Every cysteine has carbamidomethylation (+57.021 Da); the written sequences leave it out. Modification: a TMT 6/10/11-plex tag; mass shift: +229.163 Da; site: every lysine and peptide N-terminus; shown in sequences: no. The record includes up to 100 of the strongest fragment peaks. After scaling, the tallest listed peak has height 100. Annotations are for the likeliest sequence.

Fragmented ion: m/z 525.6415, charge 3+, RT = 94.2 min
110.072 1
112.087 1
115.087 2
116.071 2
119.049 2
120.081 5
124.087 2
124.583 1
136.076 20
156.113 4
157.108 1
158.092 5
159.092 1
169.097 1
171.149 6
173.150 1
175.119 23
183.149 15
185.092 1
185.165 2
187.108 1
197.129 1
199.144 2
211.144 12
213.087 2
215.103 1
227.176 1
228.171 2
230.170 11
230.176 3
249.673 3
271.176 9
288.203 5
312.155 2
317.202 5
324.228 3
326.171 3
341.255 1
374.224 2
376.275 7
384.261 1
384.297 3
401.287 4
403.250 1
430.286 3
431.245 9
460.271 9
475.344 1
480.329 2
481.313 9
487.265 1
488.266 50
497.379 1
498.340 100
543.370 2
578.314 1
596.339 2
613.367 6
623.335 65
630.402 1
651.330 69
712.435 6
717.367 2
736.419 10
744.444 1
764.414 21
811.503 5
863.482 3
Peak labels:
- 175.119: y1 +R
- 288.203: y2 +L
- 401.287: y3 +I
- 498.340: y4 +P
- 249.673: y4^2
- 613.367: y5 +D
- 712.435: y6 +V
- 811.503: y7 +V
- 317.202: b1 +S
- 374.224: b2 +G
- 431.245: b3 +G
- 488.266: b4 +G
- 651.330: b5 +Y
- 764.414: b6 +I
- 863.482: b7 +V
- 157.108: y1-18
- 158.092: y1-17
- 271.176: y2-17
- 384.261: y3-17
- 480.329: y4-18
- 481.313: y4-17
- 596.339: y5-17
- 403.250: a3
- 460.271: a4
- 623.335: a5
- 736.419: a6
- 171.149: internal-VV-28
- 183.149: internal-PI-28
- 185.092: internal-DP-28
- 187.108: internal-VD-28
- 199.144: internal-VV
- 211.144: internal-PI
- 213.087: internal-DP
- 215.103: internal-VD
- 227.176: internal-IL
- 312.155: internal-VDP
- 324.228: internal-PIL
- 326.171: internal-DPI
- 112.087: Imm-R-17
- 136.076: Imm-Y
- 230.170: whole tag
Call: SGGGYIVVDPILR, near certain, 99%
Monoisotopic mass: 1573.9031 Da
Mass error: -0.3 ppm
Protein match: Glycogen debranching enzyme (AGL, P35573)
Position in protein: 102-114
Protein's organism: Homo sapiens
Measured neutral mass: 1573.903 Da
Order not shown by the fragments: none

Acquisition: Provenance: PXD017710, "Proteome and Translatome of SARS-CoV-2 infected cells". The biological source of the sample is Homo sapiens. Sample details: run type: fraction series; material: cells; fraction: 4. Digestion of the proteins employed trypsin. Data were collected with HCD fragmentation on Q Exactive HF.